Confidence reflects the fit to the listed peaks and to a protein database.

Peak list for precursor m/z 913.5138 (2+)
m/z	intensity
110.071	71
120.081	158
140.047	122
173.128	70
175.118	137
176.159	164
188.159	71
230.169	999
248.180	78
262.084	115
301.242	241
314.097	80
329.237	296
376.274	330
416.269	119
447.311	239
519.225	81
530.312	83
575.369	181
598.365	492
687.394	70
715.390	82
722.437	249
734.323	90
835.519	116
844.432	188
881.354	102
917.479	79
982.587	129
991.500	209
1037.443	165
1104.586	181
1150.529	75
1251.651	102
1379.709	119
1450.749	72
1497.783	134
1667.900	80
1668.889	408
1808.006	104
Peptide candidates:
#1 (tmt)-VSNGQEFLFQAK(tmt): 0.99
Chemical formula: C78[13C]8H134N18[15N]2O23 | Monoisotopic mass: 1825.0140 Da | Intensity explained: 62% | Cleavages seen: 10 of 11 | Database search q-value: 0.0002 | Protein match: Spectrin beta chain (NEMVEDRAFT_v1g165235, A7S1C0) | Position in protein: 2236-2247 | Measured neutral mass: 1825.013 Da | Residues whose order the peaks leave open: G4-Q5
Peaks accounted for: 120.081 (Imm-F); 230.169 (cleaved tag); 301.242 (a(1)); 329.237 (b(1)); 376.274 (y(1)); 416.269 (b(2)); 447.311 (y(2)); 530.312 (b(3)); 575.369 (y(3)); 687.394 (a(5)); 715.390 (b(5)); 722.437 (y(4)); 835.519 (y(5)); 844.432 (b(6)); 982.587 (y(6)); 991.500 (b(7)); 1104.586 (b(8)); 1251.651 (b(9)); 1379.709 (b(10)); 1450.749 (b(11)); 1497.783 (y(11))

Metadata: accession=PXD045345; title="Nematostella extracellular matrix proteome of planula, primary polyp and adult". The biological source of the sample is Nematostella vectensis. Proteolytic enzyme: trypsin. MS/MS acquired on Q Exactive.